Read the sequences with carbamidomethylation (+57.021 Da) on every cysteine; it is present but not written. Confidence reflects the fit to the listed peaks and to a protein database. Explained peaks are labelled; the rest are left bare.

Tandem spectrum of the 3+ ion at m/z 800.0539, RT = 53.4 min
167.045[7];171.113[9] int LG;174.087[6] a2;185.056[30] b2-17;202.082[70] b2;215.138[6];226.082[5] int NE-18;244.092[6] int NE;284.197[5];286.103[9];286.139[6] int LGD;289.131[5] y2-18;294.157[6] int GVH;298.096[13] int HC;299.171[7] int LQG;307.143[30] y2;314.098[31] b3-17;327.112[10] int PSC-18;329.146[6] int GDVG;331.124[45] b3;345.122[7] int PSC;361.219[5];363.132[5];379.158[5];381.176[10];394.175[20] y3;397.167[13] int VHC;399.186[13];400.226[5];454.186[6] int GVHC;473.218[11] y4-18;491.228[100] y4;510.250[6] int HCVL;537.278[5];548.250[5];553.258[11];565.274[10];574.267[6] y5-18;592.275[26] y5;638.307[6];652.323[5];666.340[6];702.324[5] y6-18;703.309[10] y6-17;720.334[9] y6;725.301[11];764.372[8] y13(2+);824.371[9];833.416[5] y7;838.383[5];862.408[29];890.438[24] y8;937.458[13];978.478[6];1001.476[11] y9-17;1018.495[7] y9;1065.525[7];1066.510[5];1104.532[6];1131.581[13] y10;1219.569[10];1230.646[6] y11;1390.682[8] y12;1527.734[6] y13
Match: SNELGDVGVHCVLQGLQTPSCK
Estimated confidence: 99%
Molecular formula: C99H164N30O35S2
Calculated mass: 2397.1417 Da
Cleavages seen: 14 of 21
Protein's organism: Homo sapiens
Observed mass: 2397.140 Da

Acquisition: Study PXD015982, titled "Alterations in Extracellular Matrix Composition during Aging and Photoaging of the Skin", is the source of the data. This sample is of Homo sapiens origin. Recorded for this sample: material: skin, hip; extract: cellular fraction (NaCl/CHAPS). Protease for the digest: trypsin. The peptides were measured on LTQ Orbitrap Velos.